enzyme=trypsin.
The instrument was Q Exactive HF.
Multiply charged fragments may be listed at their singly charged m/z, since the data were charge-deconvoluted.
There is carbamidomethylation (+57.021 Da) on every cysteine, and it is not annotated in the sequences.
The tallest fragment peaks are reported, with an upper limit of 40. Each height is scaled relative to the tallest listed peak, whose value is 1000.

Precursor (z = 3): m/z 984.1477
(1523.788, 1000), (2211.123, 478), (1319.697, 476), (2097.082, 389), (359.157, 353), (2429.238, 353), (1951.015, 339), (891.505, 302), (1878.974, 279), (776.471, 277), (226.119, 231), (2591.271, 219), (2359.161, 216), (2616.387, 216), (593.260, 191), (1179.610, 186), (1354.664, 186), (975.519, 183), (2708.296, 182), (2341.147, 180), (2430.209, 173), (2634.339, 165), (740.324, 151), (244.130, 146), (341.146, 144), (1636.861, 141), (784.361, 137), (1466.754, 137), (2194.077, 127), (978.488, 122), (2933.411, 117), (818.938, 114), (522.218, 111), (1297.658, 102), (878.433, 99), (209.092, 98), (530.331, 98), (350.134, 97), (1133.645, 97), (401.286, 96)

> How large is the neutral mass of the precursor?
That works out to 2949.421 Da: (m/z − 1.00728) × 3.

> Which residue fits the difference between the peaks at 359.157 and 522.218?
The two peaks differ by 163.061; this matches tyrosine (Y), residue mass 163.063.

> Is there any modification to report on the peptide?
Nope.

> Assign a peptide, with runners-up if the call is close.
DKDYAFNFANQLGFGENKDFVELLR
Match confidence: 99%

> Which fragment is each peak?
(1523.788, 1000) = y13, (2211.123, 478) = y19, (1319.697, 476) = y11, (2097.082, 389) = y18, (359.157, 353) = b3, (2429.238, 353) = y21, (1951.015, 339) = unknown, (891.505, 302) = y7, (1878.974, 279) = y16, (776.471, 277) = y6, (226.119, 231) = b2-H2O, (2591.271, 219) = unknown, (2359.161, 216) = unknown, (2616.387, 216) = unknown, (593.260, 191) = b5, (1179.610, 186) = y20(2+), (1354.664, 186) = unknown, (975.519, 183) = y17(2+), (2708.296, 182) = unknown, (2341.147, 180) = y20-NH3, (2430.209, 173) = unknown, (2634.339, 165) = unknown, (740.324, 151) = b6, (244.130, 146) = b2, (341.146, 144) = b3-H2O, (1636.861, 141) = y14, (784.361, 137) = unknown, (1466.754, 137) = y12, (2194.077, 127) = y19-NH3, (978.488, 122) = p-NH3(3+), (2933.411, 117) = unknown, (818.938, 114) = y14(2+), (522.218, 111) = b4, (1297.658, 102) = unknown, (878.433, 99) = unknown, (209.092, 98) = unknown, (530.331, 98) = y4, (350.134, 97) = internal DYA, (1133.645, 97) = y9, (401.286, 96) = y3

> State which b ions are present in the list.
b2, b3, b4, b5 and b6.